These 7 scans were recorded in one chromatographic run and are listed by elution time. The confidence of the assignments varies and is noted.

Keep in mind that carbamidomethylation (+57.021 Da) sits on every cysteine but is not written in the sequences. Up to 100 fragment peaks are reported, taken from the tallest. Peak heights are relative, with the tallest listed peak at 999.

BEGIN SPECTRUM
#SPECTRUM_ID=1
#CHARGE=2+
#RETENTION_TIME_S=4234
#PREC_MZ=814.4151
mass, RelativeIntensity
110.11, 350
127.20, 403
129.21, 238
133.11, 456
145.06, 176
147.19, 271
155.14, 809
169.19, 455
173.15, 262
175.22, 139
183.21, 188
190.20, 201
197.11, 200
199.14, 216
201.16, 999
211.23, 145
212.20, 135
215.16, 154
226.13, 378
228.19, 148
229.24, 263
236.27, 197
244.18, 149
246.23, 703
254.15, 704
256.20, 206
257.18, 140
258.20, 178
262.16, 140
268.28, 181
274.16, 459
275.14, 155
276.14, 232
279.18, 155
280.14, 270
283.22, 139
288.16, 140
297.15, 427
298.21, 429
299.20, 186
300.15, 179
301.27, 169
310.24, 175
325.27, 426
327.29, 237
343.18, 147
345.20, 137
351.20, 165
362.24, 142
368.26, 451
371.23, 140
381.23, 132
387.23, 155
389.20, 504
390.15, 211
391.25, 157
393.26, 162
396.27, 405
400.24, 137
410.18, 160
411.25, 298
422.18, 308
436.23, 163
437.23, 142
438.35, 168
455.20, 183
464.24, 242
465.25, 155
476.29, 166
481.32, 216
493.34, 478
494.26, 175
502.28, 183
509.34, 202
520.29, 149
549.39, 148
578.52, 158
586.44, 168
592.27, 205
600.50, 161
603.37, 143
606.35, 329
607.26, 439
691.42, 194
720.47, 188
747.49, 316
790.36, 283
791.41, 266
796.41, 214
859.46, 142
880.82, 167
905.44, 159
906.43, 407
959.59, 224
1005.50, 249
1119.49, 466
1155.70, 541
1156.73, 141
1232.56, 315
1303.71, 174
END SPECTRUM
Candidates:
- GPVAALNVDALSEDQ(deam)K [fairly high]
Precursor error: +3.4 ppm | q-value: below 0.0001
Assignments: b2 (155.14), b3 (254.15), y10 (1119.49), a5 (368.26), y5 (607.26), b4 (325.27), y8 (906.43), b5 (396.27), a2 (127.20), a3 (226.13), b7-NH3 (606.35), y11 (1232.56), y1 (147.19), y7 (791.41), y9 (1005.50), y2 (276.14), a6 (481.32), b6 (509.34), y6 (720.47), y2-H2O (258.20), y12 (1303.71), y3 (391.25), y4 (520.29)

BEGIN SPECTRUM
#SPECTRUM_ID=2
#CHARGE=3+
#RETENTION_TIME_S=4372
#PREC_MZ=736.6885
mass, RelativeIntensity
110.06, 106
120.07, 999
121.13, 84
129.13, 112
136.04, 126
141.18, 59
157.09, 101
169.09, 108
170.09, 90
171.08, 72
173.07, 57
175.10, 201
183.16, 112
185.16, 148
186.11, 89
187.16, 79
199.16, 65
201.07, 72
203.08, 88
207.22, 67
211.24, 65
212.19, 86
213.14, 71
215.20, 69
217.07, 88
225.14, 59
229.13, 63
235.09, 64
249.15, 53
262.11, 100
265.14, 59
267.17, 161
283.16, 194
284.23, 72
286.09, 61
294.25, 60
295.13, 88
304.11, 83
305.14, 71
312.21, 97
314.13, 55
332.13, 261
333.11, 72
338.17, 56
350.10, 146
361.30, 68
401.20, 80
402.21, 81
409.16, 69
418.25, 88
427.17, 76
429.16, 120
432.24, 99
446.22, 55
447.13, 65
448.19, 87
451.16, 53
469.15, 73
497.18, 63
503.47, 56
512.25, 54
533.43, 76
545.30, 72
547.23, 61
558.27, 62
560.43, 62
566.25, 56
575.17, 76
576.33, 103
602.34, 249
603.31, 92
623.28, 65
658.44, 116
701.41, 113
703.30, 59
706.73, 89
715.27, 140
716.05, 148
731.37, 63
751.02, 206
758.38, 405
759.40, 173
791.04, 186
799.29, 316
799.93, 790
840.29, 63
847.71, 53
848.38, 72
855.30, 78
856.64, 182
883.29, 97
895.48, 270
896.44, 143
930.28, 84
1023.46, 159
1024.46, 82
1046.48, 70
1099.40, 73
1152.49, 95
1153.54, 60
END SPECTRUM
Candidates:
- N(deam)SFFNPANYEQHGVGLASVR [fairly high]
Precursor error: +1.9 ppm
Assignments: imm(F) (120.07), y8 (758.38), y15²⁺ (799.29), y9 (895.48), b3-H2O (332.13), y6 (602.34), y14²⁺ (751.02), y1 (175.10), y16²⁺ (856.64), y8 13C (759.40), y10 (1023.46), b3 (350.10), y9 13C (896.44), y13²⁺ (715.27), imm(Y) (136.04), y12²⁺ (658.44), y7 (701.41), imm(H) (110.06), y1-H2O (157.09), y4 (432.24), y11 (1152.49), y6 13C (603.31), b2 (203.08), y9²⁺ (448.19), y17²⁺ (930.28), y10 13C (1024.46), a4 (469.15), y5 (545.30), y3 (361.30), b4 (497.18), y11 13C (1153.54), y10²⁺ (512.25)

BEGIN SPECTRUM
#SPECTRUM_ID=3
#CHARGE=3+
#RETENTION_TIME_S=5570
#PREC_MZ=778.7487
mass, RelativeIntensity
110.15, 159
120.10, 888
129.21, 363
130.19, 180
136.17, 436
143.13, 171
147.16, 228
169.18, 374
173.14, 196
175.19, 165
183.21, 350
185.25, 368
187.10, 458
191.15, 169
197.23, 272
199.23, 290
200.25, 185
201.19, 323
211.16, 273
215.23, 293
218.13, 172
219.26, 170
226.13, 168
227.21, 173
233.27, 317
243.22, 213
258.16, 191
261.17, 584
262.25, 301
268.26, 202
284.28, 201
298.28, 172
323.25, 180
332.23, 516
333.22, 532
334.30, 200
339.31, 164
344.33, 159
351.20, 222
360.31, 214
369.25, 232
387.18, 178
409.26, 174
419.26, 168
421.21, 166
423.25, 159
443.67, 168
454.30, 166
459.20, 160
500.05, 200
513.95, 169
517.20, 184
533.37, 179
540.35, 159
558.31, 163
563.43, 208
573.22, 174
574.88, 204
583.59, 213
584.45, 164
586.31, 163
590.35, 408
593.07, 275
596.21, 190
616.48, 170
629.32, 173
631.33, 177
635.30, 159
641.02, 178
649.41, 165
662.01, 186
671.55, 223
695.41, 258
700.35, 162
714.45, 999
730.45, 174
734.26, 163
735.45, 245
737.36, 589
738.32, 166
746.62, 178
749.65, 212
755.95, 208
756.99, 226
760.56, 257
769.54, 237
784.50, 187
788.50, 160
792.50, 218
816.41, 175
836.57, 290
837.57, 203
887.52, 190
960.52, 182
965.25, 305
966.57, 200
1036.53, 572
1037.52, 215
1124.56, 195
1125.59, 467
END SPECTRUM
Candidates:
- VDKDKTEPLGTLAEVFGVDTAK with an M+1 precursor [high]
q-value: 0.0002 | Taxon: Salmonella phage
Assignments: imm(F) (120.10), y7 (737.36), y10 (1036.53), a2 (187.10), y6 (590.35), y1-H2O (129.21), y9 (965.25), b2 (215.23), y8 (836.57), b11²⁺ (593.07), y1 (147.16), y10 13C (1037.52), b14²⁺ (749.65), y5 (533.37), b7 (816.41), y2 (218.13), b9²⁺ (513.95), y7 13C (738.32), b12²⁺ (649.41), b5 (586.31), b6²⁺ (344.33)

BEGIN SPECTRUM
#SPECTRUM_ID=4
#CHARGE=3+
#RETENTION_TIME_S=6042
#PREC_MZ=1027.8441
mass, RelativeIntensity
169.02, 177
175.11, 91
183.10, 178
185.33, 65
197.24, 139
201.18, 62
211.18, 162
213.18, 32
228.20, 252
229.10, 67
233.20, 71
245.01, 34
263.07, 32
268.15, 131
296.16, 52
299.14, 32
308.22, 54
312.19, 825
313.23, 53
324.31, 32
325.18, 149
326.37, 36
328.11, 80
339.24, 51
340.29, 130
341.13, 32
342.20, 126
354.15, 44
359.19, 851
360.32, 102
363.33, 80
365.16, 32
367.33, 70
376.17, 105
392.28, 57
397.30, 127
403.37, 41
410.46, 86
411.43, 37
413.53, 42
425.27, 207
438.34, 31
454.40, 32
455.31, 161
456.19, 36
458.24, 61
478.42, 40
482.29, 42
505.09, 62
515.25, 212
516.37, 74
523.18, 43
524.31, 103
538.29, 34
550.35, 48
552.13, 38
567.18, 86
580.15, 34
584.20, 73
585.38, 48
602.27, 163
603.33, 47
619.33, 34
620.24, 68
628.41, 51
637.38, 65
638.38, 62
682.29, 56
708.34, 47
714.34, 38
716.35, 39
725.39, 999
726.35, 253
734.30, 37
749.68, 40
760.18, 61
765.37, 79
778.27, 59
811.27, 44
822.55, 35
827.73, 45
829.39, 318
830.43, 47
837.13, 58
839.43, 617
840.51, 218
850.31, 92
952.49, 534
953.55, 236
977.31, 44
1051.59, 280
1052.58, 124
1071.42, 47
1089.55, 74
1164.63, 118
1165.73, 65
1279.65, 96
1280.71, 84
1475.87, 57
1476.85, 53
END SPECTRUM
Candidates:
- INPIEDM(ox)PYDEN(deam)GTPVDIVLNPLGVPSR [fairly high]
Precursor error: +3.0 ppm
Assignments: y7 (725.39), y3 (359.19), y8 (839.43), y9 (952.49), b7 (829.39), y10 (1051.59), y7 13C (726.35), b2 (228.20), y9 13C (953.55), y8 13C (840.51), y5 (515.25), b3 (325.18), y10 13C (1052.58), y11 (1164.63), y3 13C (360.32), y12 (1279.65), y1 (175.11), b5 (567.18), y12 13C (1280.71), y7²⁺ (363.33), b9 (1089.55), y5 13C (516.37), y11 13C (1165.73), y4 (458.24), y14 (1475.87), b6 (682.29), b3-NH3 (308.22), y14 13C (1476.85), y6 (628.41), b5-NH3 (550.35), b7 13C (830.43), y7-NH3 (708.34), b9-H2O (1071.42), b4 (438.34)

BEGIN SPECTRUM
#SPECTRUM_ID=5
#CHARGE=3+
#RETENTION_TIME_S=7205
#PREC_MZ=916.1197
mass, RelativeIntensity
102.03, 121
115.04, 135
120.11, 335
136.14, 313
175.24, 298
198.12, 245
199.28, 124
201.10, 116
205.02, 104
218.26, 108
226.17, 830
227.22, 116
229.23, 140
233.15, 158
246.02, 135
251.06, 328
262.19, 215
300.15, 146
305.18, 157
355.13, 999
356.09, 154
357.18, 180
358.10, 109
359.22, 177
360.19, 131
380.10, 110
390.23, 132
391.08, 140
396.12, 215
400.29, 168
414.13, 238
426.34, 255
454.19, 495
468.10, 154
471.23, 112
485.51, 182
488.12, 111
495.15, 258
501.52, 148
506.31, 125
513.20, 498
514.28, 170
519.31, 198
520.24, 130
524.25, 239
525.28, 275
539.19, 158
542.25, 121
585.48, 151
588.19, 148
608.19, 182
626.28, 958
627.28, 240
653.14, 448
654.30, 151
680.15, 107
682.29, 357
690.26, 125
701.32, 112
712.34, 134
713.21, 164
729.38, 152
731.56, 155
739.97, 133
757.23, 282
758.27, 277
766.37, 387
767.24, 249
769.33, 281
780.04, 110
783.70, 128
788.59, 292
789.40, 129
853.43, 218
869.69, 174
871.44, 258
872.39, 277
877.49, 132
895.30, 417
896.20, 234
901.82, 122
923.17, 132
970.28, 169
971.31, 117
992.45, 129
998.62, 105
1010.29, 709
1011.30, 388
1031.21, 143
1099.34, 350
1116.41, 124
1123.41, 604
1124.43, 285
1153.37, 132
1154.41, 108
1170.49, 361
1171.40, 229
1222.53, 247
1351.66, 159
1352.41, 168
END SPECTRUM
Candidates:
- (ac)-AHYVLMNVEAPQEVIDELETTFR [medium]
Assignments: b5 (626.28), y8 (1010.29), y9 (1123.41), b4 (513.20), y5 (653.14), y7 (895.30), y8 13C (1011.30), y6 (766.37), b10 (1170.49), b9 (1099.34), imm(F) (120.11), b2 (251.06), imm(Y) (136.14), y9 13C (1124.43), b6 (757.23), b4-H2O (495.15), b7 (871.44), y6 13C (767.24), y10 (1222.53), b5 13C (627.28), y4 (524.25), b3 (414.13), y7 13C (896.20), b10 13C (1171.40), b3-H2O (396.12), b5-H2O (608.19), b4 13C (514.28), b8 (970.28), y11 (1351.66), y5 13C (654.30), b8 13C (971.31)

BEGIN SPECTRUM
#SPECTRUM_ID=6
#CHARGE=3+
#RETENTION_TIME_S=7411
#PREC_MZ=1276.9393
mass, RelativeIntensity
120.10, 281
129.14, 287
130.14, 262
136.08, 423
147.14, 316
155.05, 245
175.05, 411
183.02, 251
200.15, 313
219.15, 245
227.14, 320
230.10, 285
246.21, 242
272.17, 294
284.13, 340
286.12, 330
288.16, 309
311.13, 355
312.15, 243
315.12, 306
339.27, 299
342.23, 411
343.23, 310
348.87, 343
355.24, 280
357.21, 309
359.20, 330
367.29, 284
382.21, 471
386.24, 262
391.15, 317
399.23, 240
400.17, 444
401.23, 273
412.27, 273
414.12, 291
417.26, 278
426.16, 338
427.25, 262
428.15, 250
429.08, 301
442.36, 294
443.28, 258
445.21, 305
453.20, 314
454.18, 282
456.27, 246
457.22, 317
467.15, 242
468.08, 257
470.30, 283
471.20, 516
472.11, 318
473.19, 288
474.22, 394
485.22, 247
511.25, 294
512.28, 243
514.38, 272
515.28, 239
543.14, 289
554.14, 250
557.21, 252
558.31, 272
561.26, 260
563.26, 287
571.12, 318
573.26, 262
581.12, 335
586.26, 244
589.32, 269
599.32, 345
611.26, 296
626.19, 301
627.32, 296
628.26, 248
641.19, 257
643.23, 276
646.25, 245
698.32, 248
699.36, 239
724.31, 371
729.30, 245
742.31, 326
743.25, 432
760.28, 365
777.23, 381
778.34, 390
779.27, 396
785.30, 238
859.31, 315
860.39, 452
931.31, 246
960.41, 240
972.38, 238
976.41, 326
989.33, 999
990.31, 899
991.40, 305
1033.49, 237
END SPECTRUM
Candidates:
- EAQAAQWELNYVALDGNIGCMVNGAGLAMGTM(ox)DIVK with an M+2 precursor [medium]
Assignments: b5 (471.20), b4 (400.17), imm(Y) (136.08), y7 (779.27), y4 (474.22), b3-H2O or y5²⁺ (311.13), b6 (599.32), y3 (359.20), y1 (147.14), b5-H2O (453.20), b2-H2O (183.02), y4-H2O (456.27), y2 (246.21), b7 (785.30)

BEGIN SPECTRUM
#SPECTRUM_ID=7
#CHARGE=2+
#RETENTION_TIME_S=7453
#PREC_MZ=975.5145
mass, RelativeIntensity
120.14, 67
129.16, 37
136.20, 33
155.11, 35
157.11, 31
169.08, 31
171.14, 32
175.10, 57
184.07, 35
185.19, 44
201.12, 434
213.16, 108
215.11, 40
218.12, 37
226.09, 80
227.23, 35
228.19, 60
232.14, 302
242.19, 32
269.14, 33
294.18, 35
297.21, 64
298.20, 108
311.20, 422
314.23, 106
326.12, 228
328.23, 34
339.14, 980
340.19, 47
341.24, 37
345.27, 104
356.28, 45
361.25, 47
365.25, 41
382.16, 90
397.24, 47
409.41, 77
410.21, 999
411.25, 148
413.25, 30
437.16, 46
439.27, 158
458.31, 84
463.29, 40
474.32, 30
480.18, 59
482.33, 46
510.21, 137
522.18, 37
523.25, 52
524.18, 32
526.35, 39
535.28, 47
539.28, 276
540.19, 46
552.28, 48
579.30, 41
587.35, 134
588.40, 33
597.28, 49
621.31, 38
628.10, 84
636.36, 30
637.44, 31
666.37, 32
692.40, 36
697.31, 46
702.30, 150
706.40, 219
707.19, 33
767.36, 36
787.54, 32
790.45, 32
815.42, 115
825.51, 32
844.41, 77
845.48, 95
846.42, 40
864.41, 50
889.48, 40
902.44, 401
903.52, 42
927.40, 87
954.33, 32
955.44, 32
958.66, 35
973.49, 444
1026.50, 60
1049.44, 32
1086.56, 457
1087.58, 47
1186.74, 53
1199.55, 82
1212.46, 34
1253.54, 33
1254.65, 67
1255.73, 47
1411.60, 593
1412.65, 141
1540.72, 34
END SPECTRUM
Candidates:
- (pyro)-ENIAEPDILASLDELIGR [medium]
Assignments: b4 (410.21), b3 (339.14), y13 (1411.60), y10 (1086.56), y9 (973.49), a3 (311.20), y8 (902.44), y2 (232.14), b5 (539.28), y13²⁺ (706.40), y6 (702.30), b4 13C (411.25), y13 13C (1412.65), y5 (587.35), y7 (815.42), y3 (345.27), a4 (382.16), y4 (458.31), y11 (1199.55), b2 (226.09), y1 (175.10), b8 (864.41), y10 13C (1087.58), b5 13C (540.19), y8 13C (903.52), y2-NH3 (215.11), b5-NH3 (522.18), y3-NH3 (328.23), y14 (1540.72), y5 13C (588.40), y9-H2O (955.44), y1-H2O (157.11), b6 (636.36)

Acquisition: The sample was obtained from Salmonella phage SPN3US. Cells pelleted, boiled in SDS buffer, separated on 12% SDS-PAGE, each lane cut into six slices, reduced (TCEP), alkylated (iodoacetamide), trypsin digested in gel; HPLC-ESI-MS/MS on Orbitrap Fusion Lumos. Sample conditions: material: cells; medium: M9CA medium with glucose. The protease used was trypsin. Measured on Orbitrap Fusion Lumos. Fragments were measured at unit resolution, so match them within 0.5 m/z.